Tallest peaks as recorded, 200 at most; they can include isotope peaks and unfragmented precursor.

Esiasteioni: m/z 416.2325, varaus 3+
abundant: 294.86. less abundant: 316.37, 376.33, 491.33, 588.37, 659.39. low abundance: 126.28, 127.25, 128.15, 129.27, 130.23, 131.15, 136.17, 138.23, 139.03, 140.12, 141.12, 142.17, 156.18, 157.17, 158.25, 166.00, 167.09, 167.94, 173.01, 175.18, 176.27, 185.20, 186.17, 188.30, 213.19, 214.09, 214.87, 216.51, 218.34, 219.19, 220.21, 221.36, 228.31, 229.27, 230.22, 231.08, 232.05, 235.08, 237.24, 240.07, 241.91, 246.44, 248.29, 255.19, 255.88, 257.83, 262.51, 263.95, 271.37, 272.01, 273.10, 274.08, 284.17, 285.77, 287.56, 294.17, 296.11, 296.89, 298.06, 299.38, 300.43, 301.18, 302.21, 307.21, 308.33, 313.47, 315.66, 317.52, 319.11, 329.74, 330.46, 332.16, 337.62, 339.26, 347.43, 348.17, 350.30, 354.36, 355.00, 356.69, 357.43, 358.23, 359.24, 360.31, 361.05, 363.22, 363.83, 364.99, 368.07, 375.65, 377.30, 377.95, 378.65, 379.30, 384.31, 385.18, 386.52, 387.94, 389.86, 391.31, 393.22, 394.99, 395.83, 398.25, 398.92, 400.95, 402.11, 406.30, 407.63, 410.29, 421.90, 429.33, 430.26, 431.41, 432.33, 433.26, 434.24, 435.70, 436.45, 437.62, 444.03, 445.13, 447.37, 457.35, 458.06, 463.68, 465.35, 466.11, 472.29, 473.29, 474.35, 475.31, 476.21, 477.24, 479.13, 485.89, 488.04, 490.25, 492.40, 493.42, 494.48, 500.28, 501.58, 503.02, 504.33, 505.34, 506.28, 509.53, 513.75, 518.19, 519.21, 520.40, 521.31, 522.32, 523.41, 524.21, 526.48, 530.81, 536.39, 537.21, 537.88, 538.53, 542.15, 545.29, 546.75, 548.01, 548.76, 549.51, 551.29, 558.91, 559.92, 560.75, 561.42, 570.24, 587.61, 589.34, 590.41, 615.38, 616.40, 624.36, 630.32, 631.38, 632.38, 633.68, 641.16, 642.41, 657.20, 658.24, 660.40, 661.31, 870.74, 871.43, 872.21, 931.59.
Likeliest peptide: (+229.16)-WGDDAPK(+229.16) (0.65)
Observed mass: 1245.676 Da
Identified fragments: 376.33: y1 | 659.39: y4 | 330.46: y4^2 | 588.37: b3 | 294.86: b3^2 | 436.45: b6^2 | 359.24: y1-NH3 | 445.13: a2 | 360.31: y1-NH3 iso1 | 377.30: y1 iso1 | 589.34: b3 iso1 | 660.40: y4 iso1

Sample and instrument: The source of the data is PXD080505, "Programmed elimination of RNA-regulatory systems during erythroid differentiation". The study's record names Homo sapiens and Mus musculus. The peptides come from proteins digested with trypsin. For these spectra the fragmentation method was CID. MS2 resolution: low (0.5 m/z tolerance).